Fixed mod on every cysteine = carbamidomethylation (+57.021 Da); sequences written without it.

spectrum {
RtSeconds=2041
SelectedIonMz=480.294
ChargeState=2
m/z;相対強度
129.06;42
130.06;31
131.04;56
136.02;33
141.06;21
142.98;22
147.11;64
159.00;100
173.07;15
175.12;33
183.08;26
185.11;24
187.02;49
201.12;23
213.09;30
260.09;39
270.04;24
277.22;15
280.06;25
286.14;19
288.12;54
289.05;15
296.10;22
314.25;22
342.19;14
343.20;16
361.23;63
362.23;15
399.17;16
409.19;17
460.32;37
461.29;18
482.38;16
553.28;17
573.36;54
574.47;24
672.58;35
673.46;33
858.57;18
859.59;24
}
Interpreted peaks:
147.11	y1 +K
361.23	y3 +TL
460.32	y4 +V
573.36	y5 +L
672.58	y6 +V
858.57	y8 +GE
159.00	b2 +TG
288.12	b3 +E
129.06	y1-H2O
343.20	y3-H2O
141.06	b2-H2O
270.04	b3-H2O
131.04	a2
260.09	a3
362.23	y3+i
574.47	y5+i
Top candidate: TGEVLVTLK (prob. 99%)
Mods: none
Molecular formula: C43H78N10O14
Calculated monoisotopic mass: 958.5699 Da
Intensity explained: 54%
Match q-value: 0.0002
Measured neutral mass: 958.573 Da
Residues the ladder does not order: T7-L8

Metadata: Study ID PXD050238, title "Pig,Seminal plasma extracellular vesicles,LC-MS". Sample from Sus scrofa domesticus. The sample: strain: Yorkshire; material: seminal plasma extracellular vesicles; extract: ultracentrifugation-isolated vesicles, urea lysis, FASP trypsin digest. Digestion was done with trypsin. Instrument = Orbitrap Fusion; fragmentation = HCD. Low-resolution MS/MS; allow 0.5 m/z on fragment masses.